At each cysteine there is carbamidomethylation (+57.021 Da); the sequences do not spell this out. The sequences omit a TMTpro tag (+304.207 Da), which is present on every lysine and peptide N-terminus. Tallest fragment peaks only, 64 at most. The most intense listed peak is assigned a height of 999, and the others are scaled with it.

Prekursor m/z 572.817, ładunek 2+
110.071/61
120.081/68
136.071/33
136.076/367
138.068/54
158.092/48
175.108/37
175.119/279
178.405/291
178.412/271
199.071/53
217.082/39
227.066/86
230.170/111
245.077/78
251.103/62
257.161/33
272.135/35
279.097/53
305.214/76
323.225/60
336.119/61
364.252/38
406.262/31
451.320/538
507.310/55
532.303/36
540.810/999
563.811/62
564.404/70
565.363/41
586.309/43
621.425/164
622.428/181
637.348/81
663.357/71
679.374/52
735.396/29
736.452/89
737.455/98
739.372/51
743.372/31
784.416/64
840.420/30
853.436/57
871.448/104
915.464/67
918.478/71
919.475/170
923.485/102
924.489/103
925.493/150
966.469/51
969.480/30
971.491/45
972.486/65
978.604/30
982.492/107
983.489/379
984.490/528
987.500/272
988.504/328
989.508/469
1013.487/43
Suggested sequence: TGSSFSVR
Confidence in the match: 90%
Protein: Acyl-coenzyme A thioesterase 8 (ACOT8, O14734); Protein positions: 103-110; Species: Homo sapiens; Order taken from the database: G2-S4
Fragment annotation: F immonium (120.081); y1-NH3+ (158.092); y1+ (175.119); y2-NH3+ (257.161); tag ion (305.214); b1+ (406.262); b3-H2O+ (532.303); parent-H2O++ (563.811); b4+ (637.348); y7+ (739.372); b5+ (784.416); b6-H2O+ (853.436); b6+ (871.448)

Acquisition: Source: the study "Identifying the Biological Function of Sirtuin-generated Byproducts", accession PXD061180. organism=Homo sapiens. The sample: strain: HCT116; material: cell lysate; extract: soluble fraction after 48-58 °C heat gradient; multiplexed treatments: water control, O-acetyl-ADP-ribose, ADP-ribose, nicotinamide, NAD, AMP (1 mM each). Digest: trypsin. Fragmentation was carried out by HCD, with Orbitrap Fusion Lumos as the instrument.